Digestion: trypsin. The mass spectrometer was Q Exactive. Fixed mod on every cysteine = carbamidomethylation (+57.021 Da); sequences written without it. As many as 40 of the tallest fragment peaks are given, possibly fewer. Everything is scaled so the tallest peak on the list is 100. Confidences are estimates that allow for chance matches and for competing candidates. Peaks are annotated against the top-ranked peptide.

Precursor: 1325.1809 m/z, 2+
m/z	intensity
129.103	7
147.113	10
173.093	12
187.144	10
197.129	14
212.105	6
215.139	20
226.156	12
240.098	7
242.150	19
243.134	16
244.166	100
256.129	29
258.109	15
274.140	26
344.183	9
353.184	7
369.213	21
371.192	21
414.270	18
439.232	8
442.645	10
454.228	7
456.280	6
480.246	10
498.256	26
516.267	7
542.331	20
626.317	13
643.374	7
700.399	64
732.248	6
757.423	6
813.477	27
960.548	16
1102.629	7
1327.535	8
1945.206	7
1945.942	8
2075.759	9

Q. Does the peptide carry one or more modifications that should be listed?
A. No, none to report.

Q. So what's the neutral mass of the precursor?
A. With 1.00728 as the proton mass, (m/z − 1.00728) × 2 = 2648.347 Da.

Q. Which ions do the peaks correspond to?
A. 147.113 (y1), 244.166 (y2), 414.270 (y4), 542.331 (y6), 643.374 (y7), 700.399 (y8), 813.477 (y9), 960.548 (y10), 1102.629 (y12), 173.093 (b2), 274.140 (b3), 516.267 (b5), 757.423 (b7), 129.103 (y1-H2O), 226.156 (y2-H2O), 256.129 (b3-H2O), 369.213 (b4-H2O), 498.256 (b5-H2O), 626.317 (b6-H2O), 187.144 (internal TL-CO), 197.129 (internal TL-H2O), 215.139 (internal TL), 240.098 (internal EQ-H2O), 242.150 (internal QL), 243.134 (internal LE), 258.109 (internal EQ), 344.183 (internal TLE), 353.184 (internal LEQ-H2O), 371.192 (internal LEQ)

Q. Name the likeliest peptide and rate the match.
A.
1. TATLEQLLQDDGFDAAFIGTGAGLPK [confident, 99%]